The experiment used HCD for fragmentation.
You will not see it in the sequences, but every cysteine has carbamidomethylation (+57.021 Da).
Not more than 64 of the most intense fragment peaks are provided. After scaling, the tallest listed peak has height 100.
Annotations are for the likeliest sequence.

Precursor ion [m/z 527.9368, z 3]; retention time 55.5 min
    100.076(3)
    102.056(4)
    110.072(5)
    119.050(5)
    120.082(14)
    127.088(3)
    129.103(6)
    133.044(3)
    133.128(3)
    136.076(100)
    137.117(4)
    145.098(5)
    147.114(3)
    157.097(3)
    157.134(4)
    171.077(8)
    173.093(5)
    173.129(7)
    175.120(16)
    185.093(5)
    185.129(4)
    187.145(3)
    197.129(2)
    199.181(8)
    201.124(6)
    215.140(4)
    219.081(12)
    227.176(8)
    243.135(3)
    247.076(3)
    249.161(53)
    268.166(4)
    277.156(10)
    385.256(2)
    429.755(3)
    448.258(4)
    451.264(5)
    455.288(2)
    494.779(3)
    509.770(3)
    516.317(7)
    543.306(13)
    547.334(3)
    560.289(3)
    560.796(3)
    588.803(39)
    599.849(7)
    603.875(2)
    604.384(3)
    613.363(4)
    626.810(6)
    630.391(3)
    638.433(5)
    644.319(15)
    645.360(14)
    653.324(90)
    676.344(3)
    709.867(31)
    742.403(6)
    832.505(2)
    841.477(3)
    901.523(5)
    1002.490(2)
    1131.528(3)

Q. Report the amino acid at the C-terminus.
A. Arginine, symbol R.

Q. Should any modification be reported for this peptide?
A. No, nothing to report.

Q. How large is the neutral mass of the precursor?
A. The value is 1580.789 Da, the product of (m/z − 1.00728) and 3.

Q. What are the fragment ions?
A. y_1 +R = 175.120, y_4 +WLR = 630.391, y_6^2 +VE = 429.755, y_7^2 +C = 509.770, y_8^2 +T = 560.289, y_9^2 +G = 588.803, y_10^2 +E = 653.324, y_11^2 +L = 709.867, b_2 +YL = 277.156, y_4-NH3 = 613.363, y_5-NH3 = 742.403, y_6-NH3 = 841.477, y_10-H2O^2 = 644.319, a_2 = 249.161, internal-LE-CO = 215.140, internal-LE = 243.135, imm(E) = 102.056, imm(C(cam)) = 133.044, imm(Y) = 136.076

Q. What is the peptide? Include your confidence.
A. YLEGTCVEWLRR
ID confidence: high

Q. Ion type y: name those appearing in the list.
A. y1, y4, y6, y7, y8, y9, y10 and y11.

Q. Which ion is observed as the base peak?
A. m/z 136.076, ion imm(Y), the immonium ion of tyrosine.